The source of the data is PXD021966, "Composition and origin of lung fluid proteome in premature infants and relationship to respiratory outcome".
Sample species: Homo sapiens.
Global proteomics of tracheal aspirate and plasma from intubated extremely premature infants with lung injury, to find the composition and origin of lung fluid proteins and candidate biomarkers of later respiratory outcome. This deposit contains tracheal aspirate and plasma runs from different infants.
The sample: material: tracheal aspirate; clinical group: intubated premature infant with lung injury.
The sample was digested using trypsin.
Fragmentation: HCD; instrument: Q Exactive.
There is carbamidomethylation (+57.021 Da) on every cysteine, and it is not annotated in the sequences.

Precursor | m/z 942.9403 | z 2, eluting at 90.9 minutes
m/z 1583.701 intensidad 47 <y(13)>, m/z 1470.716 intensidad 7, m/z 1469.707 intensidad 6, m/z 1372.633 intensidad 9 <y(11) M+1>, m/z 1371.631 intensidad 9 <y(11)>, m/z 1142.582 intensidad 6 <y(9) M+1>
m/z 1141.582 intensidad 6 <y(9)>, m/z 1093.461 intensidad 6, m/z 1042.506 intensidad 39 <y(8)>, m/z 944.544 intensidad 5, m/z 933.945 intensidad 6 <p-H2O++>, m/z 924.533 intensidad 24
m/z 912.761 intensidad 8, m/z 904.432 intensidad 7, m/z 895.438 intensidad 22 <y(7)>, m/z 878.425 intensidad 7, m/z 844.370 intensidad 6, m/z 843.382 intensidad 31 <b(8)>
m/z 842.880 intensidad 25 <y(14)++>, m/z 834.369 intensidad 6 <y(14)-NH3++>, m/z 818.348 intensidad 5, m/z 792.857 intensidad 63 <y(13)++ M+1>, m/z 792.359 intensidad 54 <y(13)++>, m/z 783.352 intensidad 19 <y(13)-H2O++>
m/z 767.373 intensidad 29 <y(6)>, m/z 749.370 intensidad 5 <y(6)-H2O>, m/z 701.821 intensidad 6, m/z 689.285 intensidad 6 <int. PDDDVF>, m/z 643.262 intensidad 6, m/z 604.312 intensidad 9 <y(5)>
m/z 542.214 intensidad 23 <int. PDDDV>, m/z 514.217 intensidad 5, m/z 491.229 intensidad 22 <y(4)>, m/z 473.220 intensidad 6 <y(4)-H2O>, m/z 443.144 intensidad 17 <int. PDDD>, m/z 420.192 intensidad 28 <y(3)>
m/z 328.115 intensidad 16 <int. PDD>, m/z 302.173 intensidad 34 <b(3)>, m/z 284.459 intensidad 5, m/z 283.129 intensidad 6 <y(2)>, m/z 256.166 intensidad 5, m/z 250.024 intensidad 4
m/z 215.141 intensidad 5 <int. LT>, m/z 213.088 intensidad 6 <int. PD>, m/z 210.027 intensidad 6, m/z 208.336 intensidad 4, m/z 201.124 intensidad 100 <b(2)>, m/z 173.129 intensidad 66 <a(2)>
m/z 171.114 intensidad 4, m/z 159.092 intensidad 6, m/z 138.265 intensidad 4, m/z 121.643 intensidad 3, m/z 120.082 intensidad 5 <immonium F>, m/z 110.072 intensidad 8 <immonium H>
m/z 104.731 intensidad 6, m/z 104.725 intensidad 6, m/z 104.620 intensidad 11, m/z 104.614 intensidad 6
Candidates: {"SLTPDDDVFQYLAHTY": 0.99}
Formula: C86H121N19O29; Theoretical neutral mass: 1883.8578 Da; Error: +4.4 ppm; Matched intensity: 81%; Bond coverage: 11 of 15; Source protein: Carboxypeptidase M (CPM, P14384); Order not shown by the fragments: S1-L2, P4-D5, T15-Y16